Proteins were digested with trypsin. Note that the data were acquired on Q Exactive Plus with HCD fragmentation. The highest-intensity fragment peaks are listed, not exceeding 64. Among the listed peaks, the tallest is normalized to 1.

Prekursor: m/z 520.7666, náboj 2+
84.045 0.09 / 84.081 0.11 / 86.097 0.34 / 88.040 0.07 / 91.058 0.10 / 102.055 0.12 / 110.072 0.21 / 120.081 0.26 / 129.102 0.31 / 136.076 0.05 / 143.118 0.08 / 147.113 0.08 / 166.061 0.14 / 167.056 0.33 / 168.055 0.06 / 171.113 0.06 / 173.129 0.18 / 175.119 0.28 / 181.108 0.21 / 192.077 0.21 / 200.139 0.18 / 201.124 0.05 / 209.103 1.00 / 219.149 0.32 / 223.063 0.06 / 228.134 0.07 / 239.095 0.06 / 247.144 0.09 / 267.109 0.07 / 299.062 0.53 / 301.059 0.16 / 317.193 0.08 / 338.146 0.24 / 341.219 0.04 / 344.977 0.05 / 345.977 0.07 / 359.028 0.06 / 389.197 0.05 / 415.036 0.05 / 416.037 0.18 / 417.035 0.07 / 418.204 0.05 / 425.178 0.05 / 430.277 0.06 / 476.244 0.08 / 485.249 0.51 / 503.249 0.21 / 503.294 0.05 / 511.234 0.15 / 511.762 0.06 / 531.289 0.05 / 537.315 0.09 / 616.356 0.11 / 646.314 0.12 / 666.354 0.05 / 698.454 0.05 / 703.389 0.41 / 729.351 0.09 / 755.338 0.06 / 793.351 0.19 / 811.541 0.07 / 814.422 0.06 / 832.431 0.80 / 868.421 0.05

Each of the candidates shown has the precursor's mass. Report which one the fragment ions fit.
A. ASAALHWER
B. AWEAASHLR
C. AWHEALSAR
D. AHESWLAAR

Candidate D.

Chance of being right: 0.99
Annotation:
175.119  y1
317.193  y3
430.277  y4
616.356  y5
703.389  y6
832.431  y7
485.249  y8(2+)
209.103  b2
338.146  b3
425.178  b4
814.422  y7-H2O
476.244  y8-H2O(2+)
181.108  a2
511.762  precursor-H2O(2+)
267.109  internal HE
84.045  immonium E-H2O
86.097  immonium L/I
102.055  immonium E
110.072  immonium H